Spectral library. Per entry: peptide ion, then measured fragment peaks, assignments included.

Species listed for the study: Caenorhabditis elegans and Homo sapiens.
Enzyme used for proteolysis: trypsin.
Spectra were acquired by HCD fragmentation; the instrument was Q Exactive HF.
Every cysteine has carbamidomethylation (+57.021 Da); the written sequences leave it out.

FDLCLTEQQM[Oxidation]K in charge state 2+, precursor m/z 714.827
101.071 = 58 <immonium Q>
110.071 = 119
120.081 = 1000 <immonium F>
129.102 = 171 <y1-H2O>
130.086 = 109 <y1-NH3>
131.118 = 317
133.043 = 376 <immonium C(cam)>
136.075 = 91
147.113 = 198 <y1>
157.133 = 50
173.128 = 55
175.120 = 55
183.113 = 78
191.118 = 52
201.123 = 122 <int DL-CO>
215.138 = 54 <int LT>
217.096 = 212
223.377 = 54
229.118 = 51 <int DL>
231.098 = 57 <int TE>
235.107 = 397 <a2>
240.098 = 76
246.126 = 353 <int LC-CO>
257.094 = 87
257.124 = 60 <int QQ>
263.102 = 896 <b2>
274.121 = 362 <int LC>
294.147 = 211 <y2>
296.195 = 84
298.139 = 94
303.663 = 80
330.180 = 62
341.182 = 135
348.190 = 53 <a3>
352.078 = 51
359.156 = 56 <int TEQ>
375.207 = 56
376.184 = 340 <b3>
389.148 = 110 <int DLC>
393.212 = 92
404.196 = 120 <y3-H2O>
405.180 = 106 <y3-NH3>
422.207 = 80 <y3>
423.132 = 100
445.207 = 105
469.239 = 119
486.268 = 109 <y4-CH4SO>
532.254 = 97 <y4-H2O>
533.239 = 111 <y4-NH3>
536.214 = 108 <b4>
550.263 = 108 <y4>
597.301 = 51
615.308 = 138 <y5-CH4SO>
632.276 = 53
661.308 = 76
679.306 = 171 <y5>
780.354 = 449 <y6>
811.423 = 62
829.440 = 387 <y7-CH4SO>
893.440 = 309 <y7>
989.477 = 289
1036.454 = 58 <y8-NH3>
1053.462 = 192 <y8>
1102.571 = 73
Confidence in the match: 0.99

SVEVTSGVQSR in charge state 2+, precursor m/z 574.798
84.044 = 125 <immonium E-H2O>
84.081 = 297
86.096 = 377
87.055 = 72
88.040 = 46
101.071 = 58 <immonium Q>
102.055 = 114 <immonium E>
110.071 = 135
110.614 = 43
112.087 = 50 <immonium R-NH3>
120.081 = 46
129.066 = 78
129.102 = 391
130.087 = 184
133.061 = 128
136.075 = 245
141.066 = 43
141.103 = 44
147.113 = 341
155.081 = 44
157.134 = 61
159.077 = 294
159.091 = 81
159.098 = 62
159.113 = 1000 <a2>
168.076 = 49
175.119 = 232 <y1>
183.113 = 64
187.071 = 255
187.108 = 616 <b2>
201.124 = 224
211.108 = 59
215.140 = 47
221.465 = 78
229.119 = 80
244.092 = 275
244.165 = 173
256.130 = 42
260.199 = 44
262.147 = 41 <y2>
303.628 = 89
303.668 = 86
312.157 = 80
316.149 = 323 <b3>
333.190 = 58
347.229 = 47
369.222 = 53
375.218 = 44
384.118 = 68
390.208 = 95 <y3>
546.298 = 129 <y5>
558.219 = 287
633.332 = 282 <y6>
726.395 = 76
734.378 = 498 <y7>
761.392 = 50
811.478 = 56
833.450 = 179 <y8>
834.430 = 165
839.472 = 63
962.487 = 263 <y9>
1089.600 = 44
1091.716 = 52
1129.077 = 47
Confidence in the match: 0.99

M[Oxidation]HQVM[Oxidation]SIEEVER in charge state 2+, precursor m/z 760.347
110.071 = 631 <immonium H>
129.102 = 159
130.086 = 194
136.075 = 257
142.119 = 96
147.112 = 314
152.399 = 84
175.102 = 116
175.118 = 535 <y1>
193.108 = 122
194.079 = 128
204.077 = 268
215.132 = 88
221.103 = 910 <b2-CH4SO>
239.113 = 287
248.157 = 89
249.098 = 135
267.109 = 163
269.086 = 137
274.575 = 89
285.102 = 819 <b2>
302.097 = 151
303.665 = 358
304.160 = 129 <y2>
327.201 = 139
342.175 = 88
345.214 = 1000
349.161 = 354 <b3-CH4SO>
362.185 = 146
393.189 = 106
397.174 = 118
413.157 = 343 <b3>
508.244 = 117
512.230 = 112 <b4>
515.328 = 346
547.383 = 99
617.269 = 392
636.326 = 226
683.608 = 102
688.333 = 112
695.385 = 170
728.346 = 187 <prec-CH4SO^2>
742.359 = 404
756.292 = 126
861.429 = 178 <y7>
944.463 = 286 <y8-CH4SO>
945.441 = 147
1008.465 = 205 <y8>
1043.535 = 352 <y9-CH4SO>
1107.537 = 192 <y9>
1171.597 = 507 <y10-CH4SO>
1235.590 = 259 <y10>
1253.538 = 103
Confidence in the match: 0.99